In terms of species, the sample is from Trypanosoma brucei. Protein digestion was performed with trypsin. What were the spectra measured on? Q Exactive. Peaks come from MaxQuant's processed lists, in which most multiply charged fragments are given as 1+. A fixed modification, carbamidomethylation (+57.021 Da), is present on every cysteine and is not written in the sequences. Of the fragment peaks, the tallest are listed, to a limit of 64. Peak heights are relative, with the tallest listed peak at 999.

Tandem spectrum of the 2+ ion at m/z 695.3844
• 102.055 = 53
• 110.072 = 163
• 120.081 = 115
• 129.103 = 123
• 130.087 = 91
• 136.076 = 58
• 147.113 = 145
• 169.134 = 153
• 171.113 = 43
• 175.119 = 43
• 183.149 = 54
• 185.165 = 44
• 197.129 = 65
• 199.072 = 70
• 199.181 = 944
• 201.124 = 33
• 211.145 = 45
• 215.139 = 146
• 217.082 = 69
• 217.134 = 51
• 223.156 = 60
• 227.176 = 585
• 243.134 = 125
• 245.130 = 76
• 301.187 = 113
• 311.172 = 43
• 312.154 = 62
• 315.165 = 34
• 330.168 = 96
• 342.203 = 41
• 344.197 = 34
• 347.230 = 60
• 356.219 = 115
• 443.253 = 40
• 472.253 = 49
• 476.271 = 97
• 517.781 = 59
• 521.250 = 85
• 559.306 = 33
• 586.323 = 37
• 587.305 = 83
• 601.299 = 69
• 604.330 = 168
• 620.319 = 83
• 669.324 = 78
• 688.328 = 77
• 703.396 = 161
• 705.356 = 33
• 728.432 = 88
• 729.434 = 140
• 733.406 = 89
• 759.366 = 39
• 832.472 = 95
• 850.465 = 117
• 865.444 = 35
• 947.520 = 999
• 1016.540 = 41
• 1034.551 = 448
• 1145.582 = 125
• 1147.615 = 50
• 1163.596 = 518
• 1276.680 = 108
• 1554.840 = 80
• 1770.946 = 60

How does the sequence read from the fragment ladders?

The precursor's neutral mass is 1388.754 Da, given m/z 695.3844 and charge 2+.

Start at 19.018 (water plus a proton) and follow the y series from the C-terminus:
y1 147.113: +128.095 = K
y3 347.230: +200.117 = possibly L/I + S, or T + V (order not shown)
y4 476.271: +129.041 = E
y5 604.330: +128.059 = Q
y6 703.396: +99.066 = V
y7 850.465: +147.069 = F
y8 947.520: +97.055 = P
y9 1034.551: +87.031 = S
y10 1163.596: +129.045 = E
y11 1276.680: +113.084 = L/I
Taking the last y ion from MH+ leaves 113.08 = L/I

b ladder, starting at 1.007 for a proton, read from the N-terminus:
b2 227.176: +226.169 = maybe L/I + L/I
b3 356.219: +129.043 = E
b4 443.253: +87.034 = S

These singly charged ions give only part of the sequence: LLESPFVQE{200.117}K. L = Leu or Ile.

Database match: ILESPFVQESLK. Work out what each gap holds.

The gap of 200.117 is SL, calculated 200.116.
Whole peptide: calculated 1388.755 Da, measured 1388.754.

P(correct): 99%
Peak identities:
mz,ion
147.113,y1
347.230,y3
476.271,y4
604.330,y5
703.396,y6
850.465,y7
947.520,y8
1034.551,y9
517.781,y9^2
1163.596,y10
1276.680,y11
227.176,b2
356.219,b3
443.253,b4
129.103,y1-18
130.087,y1-17
586.323,y5-18
587.305,y5-17
1016.540,y9-18
1145.582,y10-18
199.181,a2
199.072,internal-ES-18
201.124,internal-SL
215.139,internal-LE-28
217.082,internal-ES
217.134,internal-PF-28
243.134,internal-LE
245.130,internal-PF
312.154,internal-LES-18
330.168,internal-LES
344.197,internal-PFV
472.253,internal-PFVQ
601.299,internal-PFVQE
688.328,internal-PFVQES
102.055,imm(E)
120.081,imm(F)